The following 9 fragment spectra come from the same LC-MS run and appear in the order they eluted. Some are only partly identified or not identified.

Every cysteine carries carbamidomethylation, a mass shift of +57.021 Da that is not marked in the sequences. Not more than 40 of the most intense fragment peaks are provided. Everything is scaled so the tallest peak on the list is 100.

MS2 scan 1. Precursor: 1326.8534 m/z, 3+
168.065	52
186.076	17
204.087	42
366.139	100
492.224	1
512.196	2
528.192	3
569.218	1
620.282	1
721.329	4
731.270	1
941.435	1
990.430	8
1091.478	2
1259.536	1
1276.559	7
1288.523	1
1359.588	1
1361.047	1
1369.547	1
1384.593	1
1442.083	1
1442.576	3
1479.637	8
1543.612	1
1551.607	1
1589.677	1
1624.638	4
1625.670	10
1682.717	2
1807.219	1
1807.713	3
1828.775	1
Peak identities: HexNAc-2H2O oxonium at 168.065 | HexNAc-H2O oxonium at 186.076 | HexNAc oxonium at 204.087 | HexHexNAc oxonium at 366.139 | y4 at 492.224 | HexHexNAcFuc oxonium at 512.196 | Hex2HexNAc oxonium at 528.192 | y6 at 620.282 | y7 at 721.329 | y10 at 990.430 | y11 at 1091.478 | Y0 at 1276.559 | Y1 at 1479.637 | Y2 at 1682.717 | Y2+Fuc at 1828.775
Best hit: N[+2701.9833]ATPGDTGAGCQK 0.90
Chemical formula: C153H252N24O95S
Mass error: +0.9 ppm
Intensity explained: 87%
Stretches of unproven order: N1-A2, P4-D6, G8-A9, G10-K13

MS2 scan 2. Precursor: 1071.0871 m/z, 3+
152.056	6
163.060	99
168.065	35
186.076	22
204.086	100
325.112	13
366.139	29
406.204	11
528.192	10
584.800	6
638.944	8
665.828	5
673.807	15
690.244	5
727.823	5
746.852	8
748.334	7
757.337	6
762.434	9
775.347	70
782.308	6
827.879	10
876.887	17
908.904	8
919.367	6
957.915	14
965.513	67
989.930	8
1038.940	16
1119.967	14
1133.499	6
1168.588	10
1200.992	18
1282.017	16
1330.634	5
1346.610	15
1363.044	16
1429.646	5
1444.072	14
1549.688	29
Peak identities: HexNAc-2H2O oxonium at 168.065 | HexNAc-H2O oxonium at 186.076 | HexNAc oxonium at 204.086 | HexHexNAc oxonium at 366.139 | y4 at 406.204 | Hex2HexNAc oxonium at 528.192 | Y3+++ at 638.944 | Y0++ at 673.807 | Y1++ at 775.347 | y7 at 782.308 | Y2++ at 876.887 | y8 at 919.367 | Y3++ at 957.915 | Y4++ at 1038.940 | Y5++ at 1119.967 | y10 at 1133.499 | Y0 at 1346.610 | Y1 at 1549.688
Best hit: N[+1864.6342]VTLHCTDGSSR 0.90
Chemical formula: C122H203N21O76S
Mass error: +0.3 ppm
Intensity explained: 55%
Stretches of unproven order: N1-V2, T3-L4, C6-D8, G9-R12

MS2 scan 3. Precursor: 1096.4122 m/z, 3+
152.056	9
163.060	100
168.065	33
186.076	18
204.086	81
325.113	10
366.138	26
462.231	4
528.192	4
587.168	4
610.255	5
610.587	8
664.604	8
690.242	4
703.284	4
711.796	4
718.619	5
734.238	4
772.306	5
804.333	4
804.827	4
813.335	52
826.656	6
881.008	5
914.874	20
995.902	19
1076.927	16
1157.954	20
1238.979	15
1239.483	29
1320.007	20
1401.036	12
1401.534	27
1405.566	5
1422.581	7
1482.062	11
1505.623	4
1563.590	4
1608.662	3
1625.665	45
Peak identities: HexNAc-2H2O oxonium at 168.065 | HexNAc-H2O oxonium at 186.076 | HexNAc oxonium at 204.086 | HexHexNAc oxonium at 366.138 | y4 at 462.231 | Hex2HexNAc oxonium at 528.192 | b4 at 587.168 | Y2+++ at 610.255 | Y2+++ isotope at 610.587 | Y0++ at 711.796 | b5 at 734.238 | Y5+++ at 772.306 | Y1++ at 813.335 | Y2++ at 914.874 | Y3++ at 995.902 | Y4++ at 1076.927 | Y5++ at 1157.954 | Y0 at 1422.581 | Y1 at 1625.665
Best hit: CECHFLNGTER with an N-glycan of about 1865 Da, composition not settled 0.90

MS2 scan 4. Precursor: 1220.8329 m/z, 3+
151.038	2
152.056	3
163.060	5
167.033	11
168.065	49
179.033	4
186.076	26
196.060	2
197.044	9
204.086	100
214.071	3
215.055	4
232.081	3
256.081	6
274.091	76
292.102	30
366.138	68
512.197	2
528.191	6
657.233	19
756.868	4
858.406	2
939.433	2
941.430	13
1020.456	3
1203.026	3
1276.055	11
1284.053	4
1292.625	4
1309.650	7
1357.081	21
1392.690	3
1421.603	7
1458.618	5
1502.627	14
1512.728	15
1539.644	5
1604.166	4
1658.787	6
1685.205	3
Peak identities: nothing assigned
Best hit: unidentified

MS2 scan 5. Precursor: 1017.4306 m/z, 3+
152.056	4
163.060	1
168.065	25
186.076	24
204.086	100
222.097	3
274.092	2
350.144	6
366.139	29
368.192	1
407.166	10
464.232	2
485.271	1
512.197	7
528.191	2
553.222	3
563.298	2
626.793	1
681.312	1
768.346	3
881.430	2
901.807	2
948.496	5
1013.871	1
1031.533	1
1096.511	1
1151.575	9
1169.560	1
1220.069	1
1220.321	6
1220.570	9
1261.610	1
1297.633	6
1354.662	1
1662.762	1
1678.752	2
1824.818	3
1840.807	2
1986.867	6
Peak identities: HexNAc-2H2O oxonium at 168.065 | HexNAc-H2O oxonium at 186.076 | HexNAc oxonium at 204.086 | HexHexNAc oxonium at 366.139 | b4-H2O at 368.192 | y3 at 464.232 | b5 at 485.271 | HexHexNAcFuc oxonium at 512.197 | Hex2HexNAc oxonium at 528.191 | y4 at 563.298 | Y0 at 948.496 | Y1 at 1151.575 | Y1+Fuc at 1297.633 | Y2 at 1354.662 | Y4 at 1678.752 | Y5 at 1840.807
Best hit: NATVVWMK plus an N-glycan near 2102 Da; its composition is open 0.90

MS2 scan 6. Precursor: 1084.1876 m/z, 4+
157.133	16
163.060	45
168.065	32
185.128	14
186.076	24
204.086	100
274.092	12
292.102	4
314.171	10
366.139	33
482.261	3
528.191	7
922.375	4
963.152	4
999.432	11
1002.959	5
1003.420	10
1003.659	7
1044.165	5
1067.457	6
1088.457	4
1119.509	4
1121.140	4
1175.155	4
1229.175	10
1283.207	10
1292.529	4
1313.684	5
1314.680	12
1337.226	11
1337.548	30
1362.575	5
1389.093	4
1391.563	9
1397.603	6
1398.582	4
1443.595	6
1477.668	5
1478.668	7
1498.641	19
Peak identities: nothing assigned
Best hit: unidentified

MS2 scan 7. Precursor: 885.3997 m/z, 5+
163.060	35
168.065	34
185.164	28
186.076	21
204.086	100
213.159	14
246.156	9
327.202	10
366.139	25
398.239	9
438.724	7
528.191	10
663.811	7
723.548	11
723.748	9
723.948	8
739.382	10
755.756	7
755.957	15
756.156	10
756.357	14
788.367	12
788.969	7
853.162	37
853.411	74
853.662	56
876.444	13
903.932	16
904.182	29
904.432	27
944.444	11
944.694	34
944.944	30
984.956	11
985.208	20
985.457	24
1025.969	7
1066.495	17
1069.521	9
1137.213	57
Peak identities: HexNAc-2H2O oxonium at 168.065 | a2 at 185.164 | HexNAc-H2O oxonium at 186.076 | HexNAc oxonium at 204.086 | b2 at 213.159 | y2 at 246.156 | b3 at 327.202 | HexHexNAc oxonium at 366.139 | b4 at 398.239 | y8++ at 438.724 | Hex2HexNAc oxonium at 528.191 | y12++ at 663.811 | y7 at 739.382 | Y3^5 at 755.756 | Y3^5 isotope at 755.957 | Y3^5 2nd isotope at 756.156 | Y3^5 3rd isotope at 756.357 | Y1++++ at 853.162 | Y1++++ isotope at 853.411 | Y1++++ 2nd isotope at 853.662 | y8 at 876.444 | Y2++++ at 903.932 | Y2++++ isotope at 904.182 | Y2++++ 2nd isotope at 904.432 | Y3++++ at 944.444 | Y3++++ isotope at 944.694 | Y3++++ 2nd isotope at 944.944 | Y4++++ at 984.956 | Y4++++ isotope at 985.208 | Y4++++ 2nd isotope at 985.457 | Y0+++ at 1069.521 | Y1+++ at 1137.213
Best hit: VLNAIEDNGLKN[+1216.4229]STFTYFTSDHGGHLEAR 0.90
Chemical formula: C186H288N42O82
Mass error: -0.8 ppm
Intensity explained: 88%
Stretches of unproven order: V1-L2, I5-Y17, F18-D21, G23-E27, A28-R29

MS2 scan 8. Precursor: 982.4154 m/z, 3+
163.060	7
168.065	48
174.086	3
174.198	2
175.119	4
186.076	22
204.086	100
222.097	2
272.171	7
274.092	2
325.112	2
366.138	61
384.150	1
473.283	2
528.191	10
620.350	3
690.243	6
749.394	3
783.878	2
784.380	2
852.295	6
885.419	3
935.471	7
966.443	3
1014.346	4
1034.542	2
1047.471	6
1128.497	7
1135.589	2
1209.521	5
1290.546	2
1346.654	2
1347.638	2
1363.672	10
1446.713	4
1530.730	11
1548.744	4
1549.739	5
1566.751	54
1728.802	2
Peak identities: HexNAc-2H2O oxonium at 168.065 | y1 at 175.119 | HexNAc-H2O oxonium at 186.076 | HexNAc oxonium at 204.086 | HexHexNAc oxonium at 366.138 | y4 at 473.283 | Hex2HexNAc oxonium at 528.191 | y5 at 620.350 | y6 at 749.394 | Y1++ at 783.878 | Y1++ isotope at 784.380 | Y2++ at 885.419 | y7 at 935.471 | Y3++ at 966.443 | y8 at 1034.542 | Y4++ at 1047.471 | Y5++ at 1128.497 | y9 at 1135.589 | Y0 at 1363.672 | Y1 at 1566.751
Best hit: N[+1581.5551]NTVWEFANIR 0.90
Chemical formula: C121H189N21O63
Mass error: +0.4 ppm
Intensity explained: 82%
Stretches of unproven order: A8-I10

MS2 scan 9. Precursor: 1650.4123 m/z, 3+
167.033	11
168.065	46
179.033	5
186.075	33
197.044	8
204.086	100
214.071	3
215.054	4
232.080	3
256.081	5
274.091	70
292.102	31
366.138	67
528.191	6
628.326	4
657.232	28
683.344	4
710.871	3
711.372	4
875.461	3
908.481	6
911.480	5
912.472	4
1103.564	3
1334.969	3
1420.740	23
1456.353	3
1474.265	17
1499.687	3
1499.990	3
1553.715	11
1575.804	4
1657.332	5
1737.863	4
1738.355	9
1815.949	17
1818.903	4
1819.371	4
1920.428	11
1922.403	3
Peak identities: nothing assigned
Best hit: none found

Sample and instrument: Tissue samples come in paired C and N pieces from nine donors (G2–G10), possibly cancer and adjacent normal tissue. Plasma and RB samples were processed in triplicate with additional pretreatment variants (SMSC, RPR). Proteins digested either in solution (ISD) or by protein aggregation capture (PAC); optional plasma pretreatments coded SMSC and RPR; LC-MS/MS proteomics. Proteins were digested with trypsin. For these spectra the fragmentation method was HCD.